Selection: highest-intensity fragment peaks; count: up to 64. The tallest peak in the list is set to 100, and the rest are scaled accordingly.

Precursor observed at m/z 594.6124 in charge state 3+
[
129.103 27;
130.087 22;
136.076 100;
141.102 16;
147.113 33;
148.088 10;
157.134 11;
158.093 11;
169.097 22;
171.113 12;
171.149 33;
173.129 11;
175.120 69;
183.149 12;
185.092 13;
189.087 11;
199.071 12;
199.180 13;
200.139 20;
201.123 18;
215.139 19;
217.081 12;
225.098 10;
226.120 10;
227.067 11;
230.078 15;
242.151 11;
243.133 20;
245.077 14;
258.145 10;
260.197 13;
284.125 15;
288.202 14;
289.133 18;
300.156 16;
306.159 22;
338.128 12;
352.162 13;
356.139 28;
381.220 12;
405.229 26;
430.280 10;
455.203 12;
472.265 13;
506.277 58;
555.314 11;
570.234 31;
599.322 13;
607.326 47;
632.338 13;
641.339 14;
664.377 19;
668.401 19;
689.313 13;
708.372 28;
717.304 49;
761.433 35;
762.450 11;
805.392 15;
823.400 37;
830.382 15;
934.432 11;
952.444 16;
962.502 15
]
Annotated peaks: y1 175.120; y4 506.277; b6 717.304; y5 607.326; y7 823.400; b5 570.234; y6 708.372; b3 356.139; y3 405.229; y2 306.159; y2-NH3 289.133; y8 952.444; b7 830.382; y7-H2O 805.392; internal HVD 352.162; b12++ 689.313; b4 455.203; b3-H2O 338.128; y1-NH3 158.093; y8-H2O 934.432
Possible peptides:
1) MSHVDFLEDTTTVMR (prob. 99%)
Molecular formula: C75H120N20O26S2; Theoretical neutral mass: 1780.8124 Da; Cleavages seen: 12 of 14; Residues whose order the peaks leave open: M1-H3

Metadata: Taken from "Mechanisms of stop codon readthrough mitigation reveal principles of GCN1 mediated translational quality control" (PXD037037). Organisms in this study: Caenorhabditis elegans and Homo sapiens. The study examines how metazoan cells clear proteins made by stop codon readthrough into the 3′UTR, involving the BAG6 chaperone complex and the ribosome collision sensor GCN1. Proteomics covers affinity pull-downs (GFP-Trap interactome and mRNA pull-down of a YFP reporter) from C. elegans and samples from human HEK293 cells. The sample was digested using trypsin. The instrument in this experiment was Q Exactive HF; ions were fragmented by HCD.